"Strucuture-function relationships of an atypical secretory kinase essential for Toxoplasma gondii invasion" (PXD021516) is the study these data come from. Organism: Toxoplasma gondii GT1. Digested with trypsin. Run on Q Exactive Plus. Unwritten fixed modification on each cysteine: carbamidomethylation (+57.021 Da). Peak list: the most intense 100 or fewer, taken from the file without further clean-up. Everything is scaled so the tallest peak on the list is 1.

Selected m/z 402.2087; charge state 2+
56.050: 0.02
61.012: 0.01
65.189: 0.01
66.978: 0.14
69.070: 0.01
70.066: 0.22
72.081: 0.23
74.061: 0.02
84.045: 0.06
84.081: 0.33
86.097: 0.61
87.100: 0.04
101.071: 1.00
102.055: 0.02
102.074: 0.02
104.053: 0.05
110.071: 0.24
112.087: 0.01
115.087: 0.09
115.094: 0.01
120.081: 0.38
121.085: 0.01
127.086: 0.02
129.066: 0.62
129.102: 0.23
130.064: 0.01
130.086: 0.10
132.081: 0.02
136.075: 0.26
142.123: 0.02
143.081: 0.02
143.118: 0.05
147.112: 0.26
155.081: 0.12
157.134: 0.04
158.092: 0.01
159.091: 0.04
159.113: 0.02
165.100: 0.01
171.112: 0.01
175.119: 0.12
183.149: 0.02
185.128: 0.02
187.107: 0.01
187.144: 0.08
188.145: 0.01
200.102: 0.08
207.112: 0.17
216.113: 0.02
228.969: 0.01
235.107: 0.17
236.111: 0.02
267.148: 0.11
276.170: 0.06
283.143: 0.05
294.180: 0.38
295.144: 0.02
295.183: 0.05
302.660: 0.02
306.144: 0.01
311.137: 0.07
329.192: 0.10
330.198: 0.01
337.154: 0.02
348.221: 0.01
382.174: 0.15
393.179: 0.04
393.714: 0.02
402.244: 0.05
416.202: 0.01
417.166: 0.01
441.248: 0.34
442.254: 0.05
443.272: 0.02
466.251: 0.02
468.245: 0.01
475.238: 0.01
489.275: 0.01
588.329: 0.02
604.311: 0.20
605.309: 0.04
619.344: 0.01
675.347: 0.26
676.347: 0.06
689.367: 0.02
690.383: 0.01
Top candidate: GAAYFFK - confident
Monoisotopic mass: 802.4014 Da | Cleavages seen: 5 of 6 | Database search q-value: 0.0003 | Protein's organism: Toxoplasma gondii | Precursor neutral mass: 802.403 Da | Order taken from the database: G1-A2
Assigned peaks: 147.112 y1, 294.180 y2, 441.248 y3, 604.311 y4, 302.660 y4 2+, 675.347 y5, 129.066 b2, 200.102 b3, 129.102 y1-H2O, 130.086 y1-NH3, 276.170 y2-H2O, 101.071 a2, 115.087 AA-CO internal, 143.081 AA internal, 207.112 AY-CO internal, 235.107 AY internal, 267.148 FF-CO internal, 283.143 YF-CO internal, 295.144 FF internal, 306.144 AAY internal, 311.137 YF internal, 382.174 AYF internal, 84.081 immonium K-NH3, 120.081 immonium F, 136.075 immonium Y, 102.074 a2 isotope, 121.085 immonium F isotope, 236.111 AY internal isotope, 295.183 y2 isotope, 442.254 y3 isotope, 605.309 y4 isotope, 676.347 y5 isotope